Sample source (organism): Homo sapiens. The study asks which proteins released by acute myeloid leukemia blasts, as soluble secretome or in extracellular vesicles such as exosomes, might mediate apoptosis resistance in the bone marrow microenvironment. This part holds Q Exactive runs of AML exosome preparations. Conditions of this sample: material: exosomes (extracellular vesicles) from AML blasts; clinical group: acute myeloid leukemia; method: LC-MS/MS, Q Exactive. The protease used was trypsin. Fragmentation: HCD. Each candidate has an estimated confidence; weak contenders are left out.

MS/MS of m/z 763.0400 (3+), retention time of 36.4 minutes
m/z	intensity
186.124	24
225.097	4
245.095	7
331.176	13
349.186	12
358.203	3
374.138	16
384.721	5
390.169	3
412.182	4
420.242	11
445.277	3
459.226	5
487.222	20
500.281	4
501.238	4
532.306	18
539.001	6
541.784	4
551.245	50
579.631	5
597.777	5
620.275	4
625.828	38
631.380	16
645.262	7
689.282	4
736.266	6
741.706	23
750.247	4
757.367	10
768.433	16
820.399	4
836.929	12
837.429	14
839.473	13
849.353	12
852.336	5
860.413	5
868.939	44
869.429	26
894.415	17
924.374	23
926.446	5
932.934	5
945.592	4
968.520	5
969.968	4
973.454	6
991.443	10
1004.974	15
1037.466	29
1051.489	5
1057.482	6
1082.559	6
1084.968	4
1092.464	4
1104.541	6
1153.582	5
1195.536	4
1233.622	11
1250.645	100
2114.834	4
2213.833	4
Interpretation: GKYSDPM[Oxidation]EIPANEAHVSANLK
Confidence in the match: secure, 99%
Elemental formula: C98H155N27O34S
Calculated mass: 2286.0950 Da
Precursor error: +1.4 ppm
Matched intensity: 72%
Species: Homo sapiens
What each peak is:
186.124	24	b2
225.097	4	none
245.095	7	PM[Oxidation] internal
331.176	13	b3-H2O
349.186	12	b3
358.203	3	none
374.138	16	PM[Oxidation]E internal
384.721	5	y7^2
390.169	3	M[Oxidation]EI internal
412.182	4	PANE internal
420.242	11	y8^2
445.277	3	y4
459.226	5	none
487.222	20	PM[Oxidation]EI internal
500.281	4	none
501.238	4	none
532.306	18	y5
539.001	6	none
541.784	4	y10^2
551.245	50	b5
579.631	5	none
597.777	5	none
620.275	4	PANEAH internal
625.828	38	y12^2
631.380	16	y6
645.262	7	none
689.282	4	none
736.266	6	none
741.706	23	p-CH4SO^3
750.247	4	none
757.367	10	p-NH3^3
768.433	16	y7
820.399	4	y15^2
836.929	12	none
837.429	14	none
839.473	13	y8
849.353	12	none
852.336	5	none
860.413	5	y16-NH3^2
868.939	44	y16^2
869.429	26	none
894.415	17	none
924.374	23	b8
926.446	5	y17^2
932.934	5	none
945.592	4	none
968.520	5	y9
969.968	4	y18^2
973.454	6	none
991.443	10	none
1004.974	15	none
1037.466	29	b9
1051.489	5	y19^2
1057.482	6	none
1082.559	6	y10
1084.968	4	none
1092.464	4	none
1104.541	6	none
1153.582	5	y11
1195.536	4	none
1233.622	11	y12-NH3
1250.645	100	y12
2114.834	4	none
2213.833	4	none